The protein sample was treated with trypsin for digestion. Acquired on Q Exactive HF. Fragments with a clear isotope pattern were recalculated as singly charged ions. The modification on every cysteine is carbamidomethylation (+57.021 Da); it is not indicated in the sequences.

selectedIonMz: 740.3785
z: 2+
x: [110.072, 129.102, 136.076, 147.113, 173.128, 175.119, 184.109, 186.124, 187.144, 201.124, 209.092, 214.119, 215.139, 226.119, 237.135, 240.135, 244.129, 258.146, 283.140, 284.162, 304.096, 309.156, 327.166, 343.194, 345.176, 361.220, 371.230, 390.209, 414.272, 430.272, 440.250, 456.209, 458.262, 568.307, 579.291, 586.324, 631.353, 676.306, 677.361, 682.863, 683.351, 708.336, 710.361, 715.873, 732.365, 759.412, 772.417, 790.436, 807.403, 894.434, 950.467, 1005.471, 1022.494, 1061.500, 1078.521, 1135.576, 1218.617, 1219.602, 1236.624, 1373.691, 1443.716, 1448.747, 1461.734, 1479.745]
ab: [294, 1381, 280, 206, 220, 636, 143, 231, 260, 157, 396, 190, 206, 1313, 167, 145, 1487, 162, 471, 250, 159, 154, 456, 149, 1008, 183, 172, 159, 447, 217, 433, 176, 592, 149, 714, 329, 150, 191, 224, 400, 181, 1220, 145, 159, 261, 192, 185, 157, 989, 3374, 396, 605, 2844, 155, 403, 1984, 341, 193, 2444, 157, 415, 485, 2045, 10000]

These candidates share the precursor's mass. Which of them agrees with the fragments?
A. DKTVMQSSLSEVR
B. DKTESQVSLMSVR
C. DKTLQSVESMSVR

Option C: DKTLQSVESMSVR. Counting the matched b and y ions gives 6 for A, 7 for B and 15 for C.

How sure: very strong
Peak labels: 175.119 is y1, 187.144 is internal-TL-CO, 215.139 is internal-TL, 226.119 is b2-H2O, 244.129 is b2, 327.166 is b3-H2O, 345.176 is b3, 361.220 is y3, 440.250 is b4-H2O, 458.262 is b4, 568.307 is b5-H2O, 579.291 is y5, 586.324 is b5, 682.863 is y12^2+, 708.336 is y6, 772.417 is b7, 807.403 is y7, 894.434 is y8, 1005.471 is y9-NH3, 1022.494 is y9, 1135.576 is y10, 1218.617 is y11-H2O, 1219.602 is y11-NH3, 1236.624 is y11, 1479.745 is p